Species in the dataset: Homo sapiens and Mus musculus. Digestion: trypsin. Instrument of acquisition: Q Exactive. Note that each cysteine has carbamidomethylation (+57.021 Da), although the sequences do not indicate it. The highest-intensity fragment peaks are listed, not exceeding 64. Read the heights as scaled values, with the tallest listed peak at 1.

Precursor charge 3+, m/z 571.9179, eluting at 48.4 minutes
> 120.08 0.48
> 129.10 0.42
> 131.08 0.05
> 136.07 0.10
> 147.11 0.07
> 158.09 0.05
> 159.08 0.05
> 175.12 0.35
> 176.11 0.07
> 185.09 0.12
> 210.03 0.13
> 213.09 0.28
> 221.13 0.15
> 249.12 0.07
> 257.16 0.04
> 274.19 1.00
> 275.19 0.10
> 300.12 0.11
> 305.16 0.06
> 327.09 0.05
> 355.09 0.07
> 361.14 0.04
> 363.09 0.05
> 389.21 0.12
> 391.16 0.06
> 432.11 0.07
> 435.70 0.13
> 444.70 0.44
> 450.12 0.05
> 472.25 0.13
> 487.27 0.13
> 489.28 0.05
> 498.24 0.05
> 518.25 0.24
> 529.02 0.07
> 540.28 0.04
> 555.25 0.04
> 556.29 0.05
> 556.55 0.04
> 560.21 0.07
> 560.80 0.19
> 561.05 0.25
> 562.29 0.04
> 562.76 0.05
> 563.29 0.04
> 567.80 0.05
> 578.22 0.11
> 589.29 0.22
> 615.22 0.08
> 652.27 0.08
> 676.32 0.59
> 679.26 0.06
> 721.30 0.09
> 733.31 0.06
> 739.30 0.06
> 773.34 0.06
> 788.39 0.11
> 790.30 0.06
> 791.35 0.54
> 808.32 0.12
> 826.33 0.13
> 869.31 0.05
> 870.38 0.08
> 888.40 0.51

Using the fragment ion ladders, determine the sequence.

Neutral precursor mass: 1712.732 Da, from m/z 571.9179 at charge 3+.

y series, C-terminal end first, starting from the mass of water plus a proton (19.018):
y1 175.12: +156.10 = R
y2 274.19: +99.07 = V
y3 389.21: +115.02 = D
y4 518.25: +129.04 = E
y5 589.29: +71.04 = A
y6 676.32: +87.03 = S
y7 791.35: +115.03 = D
y8 888.40: +97.05 = P
From: last y ion; to: whole peptide (MH+); difference: 825.34 = an open gap

The b series is read from the N-terminus and starts from a proton (1.007):
b2 249.12: +248.11 = a gap that may be F + T (this step gives no order)
b ion 652.27: +403.15 = an open gap
b ion 739.30: +87.03 = S
b ion 826.33: +87.03 = S

These steps get as far as [248.11][403.15]SSPDSAEDVR, leaving the gaps open.

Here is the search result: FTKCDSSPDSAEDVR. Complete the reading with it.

248.11 = FT (calculated 248.116)
403.15 = KC[Carbamidomethyl]D (calculated 403.153)
Whole peptide: calculated 1712.731 Da, measured 1712.732.

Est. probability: 99%
Marked peaks: 274.19 = y(2); 676.32 = y(6); 791.35 = y(7); 888.40 = y(8); 120.08 = Imm-F; 444.70 = y(8) 2+; 175.12 = y(1); 213.09 = int(PD); 518.25 = y(4); 589.29 = y(5); 221.13 = a(2); 435.70 = y(8)-H2O 2+; 826.33 = b(7); 808.32 = b(7)-H2O; 185.09 = int(SP); 389.21 = y(3); 300.12 = int(SPD); 721.30 = b(6)-H2O; 615.22 = int(PDSAED); 652.27 = b(5); 249.12 = b(2); 773.34 = y(7)-H2O; 733.31 = y(13) 2+; 739.30 = b(6); 158.09 = y(1)-NH3; 131.08 = int(SA-CO); 159.08 = int(SA); 450.12 = int(CDSS); 363.09 = int(CDS); 257.16 = y(2)-NH3